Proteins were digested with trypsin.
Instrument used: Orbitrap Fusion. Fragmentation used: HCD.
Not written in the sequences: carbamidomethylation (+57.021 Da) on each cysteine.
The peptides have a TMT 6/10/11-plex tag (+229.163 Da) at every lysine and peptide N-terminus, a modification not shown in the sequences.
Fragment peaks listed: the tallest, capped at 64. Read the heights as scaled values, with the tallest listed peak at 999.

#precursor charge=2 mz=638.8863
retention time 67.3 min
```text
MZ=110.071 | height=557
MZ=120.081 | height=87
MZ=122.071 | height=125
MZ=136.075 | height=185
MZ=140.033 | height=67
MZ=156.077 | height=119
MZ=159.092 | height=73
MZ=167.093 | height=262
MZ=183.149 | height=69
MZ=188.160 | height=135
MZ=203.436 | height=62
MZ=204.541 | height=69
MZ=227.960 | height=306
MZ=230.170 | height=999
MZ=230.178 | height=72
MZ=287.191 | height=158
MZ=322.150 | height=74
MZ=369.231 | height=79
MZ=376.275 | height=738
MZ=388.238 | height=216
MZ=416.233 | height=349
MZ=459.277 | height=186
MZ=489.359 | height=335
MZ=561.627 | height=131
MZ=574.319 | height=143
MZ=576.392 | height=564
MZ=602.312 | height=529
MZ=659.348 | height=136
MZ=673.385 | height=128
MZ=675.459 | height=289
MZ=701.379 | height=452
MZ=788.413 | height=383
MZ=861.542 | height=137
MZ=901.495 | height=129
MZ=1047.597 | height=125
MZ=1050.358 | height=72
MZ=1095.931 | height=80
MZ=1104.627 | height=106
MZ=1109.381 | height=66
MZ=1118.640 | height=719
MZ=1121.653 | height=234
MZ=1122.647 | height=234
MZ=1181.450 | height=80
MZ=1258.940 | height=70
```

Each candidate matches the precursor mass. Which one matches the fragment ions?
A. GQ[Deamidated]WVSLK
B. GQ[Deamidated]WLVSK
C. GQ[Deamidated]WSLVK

It is A, GQ[Deamidated]WVSLK. Matching b and y ions: 11 for A, 7 for B and 7 for C.

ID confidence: very strong
Peak assignments: 376.275 y1, 489.359 y2, 576.392 y3, 675.459 y4, 861.542 y5, 287.191 b1, 416.233 b2, 602.312 b3, 701.379 b4, 788.413 b5, 901.495 b6, 388.238 a2, 574.319 a3, 673.385 a4, 159.092 W immonium, 230.170 tag ion